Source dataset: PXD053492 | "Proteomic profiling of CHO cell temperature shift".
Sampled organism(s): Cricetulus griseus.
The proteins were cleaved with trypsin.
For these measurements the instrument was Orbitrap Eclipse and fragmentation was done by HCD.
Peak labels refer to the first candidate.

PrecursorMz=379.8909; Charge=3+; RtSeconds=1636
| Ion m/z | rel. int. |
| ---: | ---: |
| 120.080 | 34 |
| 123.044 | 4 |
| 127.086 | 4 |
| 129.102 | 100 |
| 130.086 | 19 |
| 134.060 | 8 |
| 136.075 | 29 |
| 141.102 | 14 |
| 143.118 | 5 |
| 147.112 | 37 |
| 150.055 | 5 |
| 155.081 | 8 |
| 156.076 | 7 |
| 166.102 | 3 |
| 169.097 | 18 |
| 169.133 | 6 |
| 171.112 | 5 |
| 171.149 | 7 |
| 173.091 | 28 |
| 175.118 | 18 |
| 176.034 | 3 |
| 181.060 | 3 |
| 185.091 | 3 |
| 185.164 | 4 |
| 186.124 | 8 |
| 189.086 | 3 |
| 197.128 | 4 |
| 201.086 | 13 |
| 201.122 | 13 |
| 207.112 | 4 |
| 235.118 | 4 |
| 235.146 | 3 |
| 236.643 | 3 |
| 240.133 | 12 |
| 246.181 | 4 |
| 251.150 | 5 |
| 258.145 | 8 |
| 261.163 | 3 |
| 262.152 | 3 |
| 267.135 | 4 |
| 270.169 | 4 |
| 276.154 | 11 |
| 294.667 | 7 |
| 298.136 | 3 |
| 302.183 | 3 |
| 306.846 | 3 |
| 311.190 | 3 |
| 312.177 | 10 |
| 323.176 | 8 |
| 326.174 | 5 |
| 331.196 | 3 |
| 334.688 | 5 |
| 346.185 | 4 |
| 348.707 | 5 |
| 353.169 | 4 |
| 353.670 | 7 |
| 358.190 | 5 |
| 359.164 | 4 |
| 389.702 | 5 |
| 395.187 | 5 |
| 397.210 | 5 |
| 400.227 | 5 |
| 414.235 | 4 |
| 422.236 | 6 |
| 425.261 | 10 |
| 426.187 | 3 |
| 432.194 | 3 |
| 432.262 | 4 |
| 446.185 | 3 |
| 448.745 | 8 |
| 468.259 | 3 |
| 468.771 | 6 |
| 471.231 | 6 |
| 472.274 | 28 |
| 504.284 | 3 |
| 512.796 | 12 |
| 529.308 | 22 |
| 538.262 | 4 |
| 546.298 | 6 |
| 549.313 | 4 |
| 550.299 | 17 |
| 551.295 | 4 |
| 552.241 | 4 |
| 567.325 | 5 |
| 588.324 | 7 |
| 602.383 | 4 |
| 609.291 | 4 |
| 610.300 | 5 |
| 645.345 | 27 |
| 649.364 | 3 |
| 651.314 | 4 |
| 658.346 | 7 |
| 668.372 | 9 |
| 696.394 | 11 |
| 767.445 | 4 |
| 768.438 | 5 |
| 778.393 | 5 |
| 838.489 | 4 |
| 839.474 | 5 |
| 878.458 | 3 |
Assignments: 147.112 -> y1, 246.181 -> y2, 668.372 -> y6, 334.688 -> y6^2, 448.745 -> y8^2, 512.796 -> y9^2, 397.210 -> b7^2, 129.102 -> y1-H2O, 130.086 -> y1-NH3, 326.174 -> y6-NH3^2, 878.458 -> y8-H2O, 504.284 -> y9-NH3^2
Match: LKDIGHEVVK
Est. probability: 0.90
Lower-ranked matches: nothing close
PTMs: none | Chemical formula: C51H88N14O15 | Precursor mass error: -3.9 ppm | Backbone bonds with an ion: 6 of 9 | Residues whose order the peaks leave open: D3-I4, G5-E7